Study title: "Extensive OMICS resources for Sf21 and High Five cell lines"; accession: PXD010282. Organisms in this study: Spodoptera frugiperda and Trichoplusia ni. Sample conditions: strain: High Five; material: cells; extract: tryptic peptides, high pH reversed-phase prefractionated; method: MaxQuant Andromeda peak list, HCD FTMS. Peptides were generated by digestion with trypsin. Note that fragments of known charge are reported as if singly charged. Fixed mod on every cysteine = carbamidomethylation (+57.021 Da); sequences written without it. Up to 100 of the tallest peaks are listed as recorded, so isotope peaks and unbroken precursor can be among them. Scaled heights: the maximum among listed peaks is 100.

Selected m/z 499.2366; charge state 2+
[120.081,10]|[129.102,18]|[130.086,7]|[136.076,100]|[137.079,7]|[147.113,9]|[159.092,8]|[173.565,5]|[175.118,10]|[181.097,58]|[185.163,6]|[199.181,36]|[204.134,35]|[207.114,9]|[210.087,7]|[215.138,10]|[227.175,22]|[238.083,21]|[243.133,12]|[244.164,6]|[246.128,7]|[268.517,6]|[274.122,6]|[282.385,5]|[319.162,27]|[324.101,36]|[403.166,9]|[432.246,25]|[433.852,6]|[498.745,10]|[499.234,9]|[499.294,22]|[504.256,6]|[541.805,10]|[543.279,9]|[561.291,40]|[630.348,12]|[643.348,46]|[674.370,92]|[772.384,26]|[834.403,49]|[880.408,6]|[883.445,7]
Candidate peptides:
- YCIEIDGK (prob. 0.99)
PTMs: only the fixed ones; Formula: C43H68N10O15S; Error: +0.0 ppm; Matched intensity: 58%; Bond coverage: 7 of 7; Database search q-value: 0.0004; Precursor neutral mass: 996.459 Da
Peak assignments: 147.113 y1, 204.134 y2, 319.162 y3, 432.246 y4, 561.291 y5, 674.370 y6, 834.403 y7, 324.101 b2, 129.102 y1-H2O, 130.086 y1-NH3, 543.279 y5-H2O, 499.234 precursor++, 215.138 internal-IE-CO, 243.133 internal-IE, 246.128 internal-CI-CO, 274.122 internal-CI, 403.166 internal-CIE, 136.076 immonium Y, 137.079 immonium Y isotope